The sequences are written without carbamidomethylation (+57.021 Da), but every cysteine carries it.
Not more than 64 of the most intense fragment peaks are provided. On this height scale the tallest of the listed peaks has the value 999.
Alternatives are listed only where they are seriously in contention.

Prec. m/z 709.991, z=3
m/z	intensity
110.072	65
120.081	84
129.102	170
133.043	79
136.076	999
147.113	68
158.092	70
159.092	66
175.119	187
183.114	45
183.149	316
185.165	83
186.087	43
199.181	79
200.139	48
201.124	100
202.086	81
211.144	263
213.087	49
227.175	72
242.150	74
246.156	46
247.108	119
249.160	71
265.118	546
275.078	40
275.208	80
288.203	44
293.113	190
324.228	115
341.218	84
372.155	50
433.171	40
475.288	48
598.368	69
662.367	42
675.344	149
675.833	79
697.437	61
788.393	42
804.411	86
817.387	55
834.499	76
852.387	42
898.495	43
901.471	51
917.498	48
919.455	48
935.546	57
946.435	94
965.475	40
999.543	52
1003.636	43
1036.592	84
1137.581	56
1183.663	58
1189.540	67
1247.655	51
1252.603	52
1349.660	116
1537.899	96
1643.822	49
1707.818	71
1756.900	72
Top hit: YENACNEFTTHVM(+15.99)NLLR
Confidence in the match: 90%
Modified residues: oxidation on M13 | Intensity explained: 45%
Explained peaks: 175.12 = y(1)+ | 288.20 = y(2)+ | 662.37 = y(5)+ | 898.50 = y(7)+ | 999.54 = y(8)+ | 1247.66 = y(10)+ | 293.11 = b(2)+ | 158.09 = y(1)-NH3+ | 598.37 = y(5)-CH4SO+ | 697.44 = y(6)-CH4SO+ | 834.50 = y(7)-CH4SO+ | 935.55 = y(8)-CH4SO+ | 1036.59 = y(9)-CH4SO+ | 1183.66 = y(10)-CH4SO+ | 265.12 = a(2)+ | 341.22 = internal-NLL | 110.07 = imm(H) | 120.08 = imm(F) | 133.04 = imm(C(cam)) | 136.08 = imm(Y)

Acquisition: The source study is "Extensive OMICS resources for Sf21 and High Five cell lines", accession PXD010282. The study covers Spodoptera frugiperda and Trichoplusia ni. Experimental condition: strain: Sf21; material: cells; extract: tryptic peptides, high pH reversed-phase prefractionated; method: MaxQuant Andromeda peak list, HCD FTMS. Digestion of the proteins employed trypsin. Fragment peaks have been charge-reduced to 1+ wherever their charge could be determined.